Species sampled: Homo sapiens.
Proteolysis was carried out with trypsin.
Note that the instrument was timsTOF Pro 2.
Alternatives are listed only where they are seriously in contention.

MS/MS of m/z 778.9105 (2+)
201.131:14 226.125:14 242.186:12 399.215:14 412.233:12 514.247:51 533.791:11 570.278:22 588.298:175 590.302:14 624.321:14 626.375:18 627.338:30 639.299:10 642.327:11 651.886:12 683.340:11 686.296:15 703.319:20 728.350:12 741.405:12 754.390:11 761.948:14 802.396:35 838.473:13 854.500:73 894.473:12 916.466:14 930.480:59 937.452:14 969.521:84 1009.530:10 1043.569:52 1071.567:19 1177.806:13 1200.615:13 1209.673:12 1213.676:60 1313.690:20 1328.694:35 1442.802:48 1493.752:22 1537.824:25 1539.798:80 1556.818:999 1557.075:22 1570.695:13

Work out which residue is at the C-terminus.
The residue is lysine (K).

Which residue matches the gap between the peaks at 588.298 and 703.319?
Gap 115.021: aspartate (D), residue mass 115.027.

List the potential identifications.
1) DLDGLIKVDPETNK: 99%

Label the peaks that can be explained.
514.247: b5
533.791: b10^2
570.278: y5-H2O
588.298: y5
627.338: b6
686.296: y6-NH3
703.319: y6
802.396: y7
854.500: b8
930.480: y8
969.521: b9
1043.569: y9
1213.676: y11
1328.694: y12
1556.818: precursor

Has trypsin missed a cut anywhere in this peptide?
1 in total, after K7.